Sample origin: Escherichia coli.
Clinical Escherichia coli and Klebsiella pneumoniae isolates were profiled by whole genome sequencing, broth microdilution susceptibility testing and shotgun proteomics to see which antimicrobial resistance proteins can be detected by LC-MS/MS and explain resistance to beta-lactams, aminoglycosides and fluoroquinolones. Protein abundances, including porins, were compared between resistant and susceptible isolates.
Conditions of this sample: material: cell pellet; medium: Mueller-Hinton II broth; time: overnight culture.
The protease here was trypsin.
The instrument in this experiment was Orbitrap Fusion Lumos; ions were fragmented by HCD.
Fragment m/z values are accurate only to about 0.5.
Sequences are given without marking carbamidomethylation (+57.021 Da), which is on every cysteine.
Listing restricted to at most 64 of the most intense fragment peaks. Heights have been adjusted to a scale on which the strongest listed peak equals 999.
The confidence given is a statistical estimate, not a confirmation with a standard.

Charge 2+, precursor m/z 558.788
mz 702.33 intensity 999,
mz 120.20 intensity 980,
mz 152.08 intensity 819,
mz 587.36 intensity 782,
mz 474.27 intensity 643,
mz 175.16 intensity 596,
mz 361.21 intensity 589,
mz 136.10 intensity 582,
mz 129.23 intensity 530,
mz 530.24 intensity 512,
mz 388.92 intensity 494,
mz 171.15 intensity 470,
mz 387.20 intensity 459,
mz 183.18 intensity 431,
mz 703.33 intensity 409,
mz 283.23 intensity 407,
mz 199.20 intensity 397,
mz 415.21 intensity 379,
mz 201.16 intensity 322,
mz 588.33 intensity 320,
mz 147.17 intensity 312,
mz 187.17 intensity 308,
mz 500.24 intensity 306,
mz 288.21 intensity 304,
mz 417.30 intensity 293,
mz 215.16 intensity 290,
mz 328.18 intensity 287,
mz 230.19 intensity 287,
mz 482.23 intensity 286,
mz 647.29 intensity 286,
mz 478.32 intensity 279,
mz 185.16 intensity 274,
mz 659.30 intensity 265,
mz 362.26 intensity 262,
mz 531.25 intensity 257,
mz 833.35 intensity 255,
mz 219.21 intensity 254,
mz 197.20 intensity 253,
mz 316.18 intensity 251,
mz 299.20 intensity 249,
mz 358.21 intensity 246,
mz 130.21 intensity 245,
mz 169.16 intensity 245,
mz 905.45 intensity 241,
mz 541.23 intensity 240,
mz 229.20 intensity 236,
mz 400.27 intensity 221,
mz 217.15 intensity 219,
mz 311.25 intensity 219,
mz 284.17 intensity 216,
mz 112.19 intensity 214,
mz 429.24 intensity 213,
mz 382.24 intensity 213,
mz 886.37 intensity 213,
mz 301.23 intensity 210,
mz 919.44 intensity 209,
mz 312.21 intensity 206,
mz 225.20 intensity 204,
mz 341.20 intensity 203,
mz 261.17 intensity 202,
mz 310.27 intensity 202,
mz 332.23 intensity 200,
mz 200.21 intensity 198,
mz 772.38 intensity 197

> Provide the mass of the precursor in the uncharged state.
First m/z − 1.00728, then × 2: 1115.561 Da.

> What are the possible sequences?
(pyro)-QGFVDLLADR
Match confidence: 99%
Next best: none found

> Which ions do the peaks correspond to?
b1+ at 112.19, imm F at 120.20, b2-NH3+ at 152.08, b2+ at 169.16, y1+ at 175.16, a3+ at 288.21, b3-NH3+ at 299.20, b3+ at 316.18, y3+ at 361.21, a4+ at 387.20, b4+ at 415.21, y4+ at 474.27, b5+ at 530.24, y5+ at 587.36, y5+ M+1 at 588.33, y6+ at 702.33, y6+ M+1 at 703.33